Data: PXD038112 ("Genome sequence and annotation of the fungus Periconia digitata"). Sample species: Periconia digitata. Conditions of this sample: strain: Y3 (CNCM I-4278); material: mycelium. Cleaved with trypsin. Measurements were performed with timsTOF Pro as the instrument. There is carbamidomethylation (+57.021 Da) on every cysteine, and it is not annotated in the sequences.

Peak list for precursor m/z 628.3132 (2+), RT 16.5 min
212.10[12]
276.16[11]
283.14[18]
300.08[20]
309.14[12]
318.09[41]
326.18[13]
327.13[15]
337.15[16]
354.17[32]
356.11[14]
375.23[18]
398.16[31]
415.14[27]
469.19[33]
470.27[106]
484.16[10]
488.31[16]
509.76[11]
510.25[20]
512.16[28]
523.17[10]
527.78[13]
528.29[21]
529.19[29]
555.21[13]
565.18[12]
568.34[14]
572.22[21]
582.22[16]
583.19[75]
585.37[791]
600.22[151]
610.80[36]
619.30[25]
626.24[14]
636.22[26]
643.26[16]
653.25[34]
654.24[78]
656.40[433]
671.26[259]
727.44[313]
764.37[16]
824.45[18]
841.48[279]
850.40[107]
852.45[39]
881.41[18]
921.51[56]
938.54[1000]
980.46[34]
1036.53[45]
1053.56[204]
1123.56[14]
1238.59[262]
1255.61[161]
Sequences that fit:
* SDDPNAAPLVTR (0.99)
Modifications: none
Calculated monoisotopic mass: 1254.6204 Da
Intensity explained: 83%
Cleavages seen: 9 of 11
Protein match: Uncharacterized protein (PDIGIT_LOCUS5142, A0A9W4U9F7)
Species: Periconia digitata
Observed mass: 1254.612 Da
Residues the ladder does not order: S1-D2, T11-R12
Peak labels:
ion	m/z
y2	276.16
b3-H2O	300.08
b3	318.09
int. DPN	327.13
int. PNAA	354.17
y3	375.23
int. DPNA	398.16
b4	415.14
y4	488.31
b5-NH3	512.16
b5	529.19
y5-NH3	568.34
a6	572.22
b6-H2O	582.22
b6-NH3	583.19
y5	585.37
b6	600.22
prec-H2O^2+	619.30
b7-H2O	653.25
b7-NH3	654.24
y6	656.40
b7	671.26
y7	727.44
y8-NH3	824.45
y8	841.48
b9	881.41
y9-NH3	921.51
y9	938.54
b10	980.46
y10-NH3	1036.53
y10	1053.56
prec	1255.61